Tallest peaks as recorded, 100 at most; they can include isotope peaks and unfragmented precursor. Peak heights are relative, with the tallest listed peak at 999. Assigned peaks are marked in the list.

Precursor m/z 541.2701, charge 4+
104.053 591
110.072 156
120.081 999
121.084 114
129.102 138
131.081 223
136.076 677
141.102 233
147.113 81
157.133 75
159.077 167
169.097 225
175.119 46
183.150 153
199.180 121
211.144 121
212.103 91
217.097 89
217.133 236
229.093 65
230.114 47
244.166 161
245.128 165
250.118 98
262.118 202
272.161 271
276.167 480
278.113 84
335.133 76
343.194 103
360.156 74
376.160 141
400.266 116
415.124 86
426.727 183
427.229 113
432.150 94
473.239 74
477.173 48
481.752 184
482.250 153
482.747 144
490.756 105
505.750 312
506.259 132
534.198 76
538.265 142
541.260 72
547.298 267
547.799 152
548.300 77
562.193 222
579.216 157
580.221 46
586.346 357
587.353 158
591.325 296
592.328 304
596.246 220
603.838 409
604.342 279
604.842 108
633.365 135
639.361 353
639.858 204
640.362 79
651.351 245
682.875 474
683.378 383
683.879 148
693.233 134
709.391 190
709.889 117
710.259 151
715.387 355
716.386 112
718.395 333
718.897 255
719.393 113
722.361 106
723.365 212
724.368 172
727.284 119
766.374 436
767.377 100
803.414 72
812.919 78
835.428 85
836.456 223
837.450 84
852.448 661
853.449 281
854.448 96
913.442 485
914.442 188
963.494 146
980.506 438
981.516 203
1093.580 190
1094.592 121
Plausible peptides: no reliable match

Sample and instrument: Peptides were generated by digestion with trypsin. Data acquired on Q Exactive.